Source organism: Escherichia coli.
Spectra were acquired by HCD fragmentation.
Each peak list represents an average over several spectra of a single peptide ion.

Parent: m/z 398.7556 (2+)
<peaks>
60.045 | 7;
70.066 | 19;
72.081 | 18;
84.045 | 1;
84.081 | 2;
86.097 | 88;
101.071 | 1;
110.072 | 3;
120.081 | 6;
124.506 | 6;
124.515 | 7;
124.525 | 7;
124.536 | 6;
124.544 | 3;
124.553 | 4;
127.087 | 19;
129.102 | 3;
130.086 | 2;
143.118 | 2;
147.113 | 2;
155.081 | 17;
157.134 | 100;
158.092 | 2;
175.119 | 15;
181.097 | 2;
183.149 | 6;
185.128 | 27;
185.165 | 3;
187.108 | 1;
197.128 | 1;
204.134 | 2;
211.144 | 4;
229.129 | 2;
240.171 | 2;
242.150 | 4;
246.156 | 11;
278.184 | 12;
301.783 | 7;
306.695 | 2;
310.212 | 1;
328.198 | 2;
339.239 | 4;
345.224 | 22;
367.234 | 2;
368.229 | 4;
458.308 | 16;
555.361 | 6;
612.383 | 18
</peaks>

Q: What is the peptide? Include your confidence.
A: ALGPLVAR
Confidence: 99%

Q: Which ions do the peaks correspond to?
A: 70.066 imm P; 72.081 imm V; 86.097 imm L/I; 127.087 internal GP-CO; 155.081 internal GP; 157.134 a2; 158.092 y1-NH3; 175.119 y1; 183.149 internal PL-CO; 185.128 b2; 211.144 internal PL; 229.129 y2-NH3; 242.150 b3; 246.156 y2; 278.184 y5^2+; 306.695 y6^2+; 310.212 internal PLV; 328.198 y3-NH3; 345.224 y3; 367.234 internal GPLV; 458.308 y4; 555.361 y5; 612.383 y6

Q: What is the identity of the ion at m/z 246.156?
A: Ion y2 is the peak at m/z 246.156: the last 2 residues (AR), charge 1+.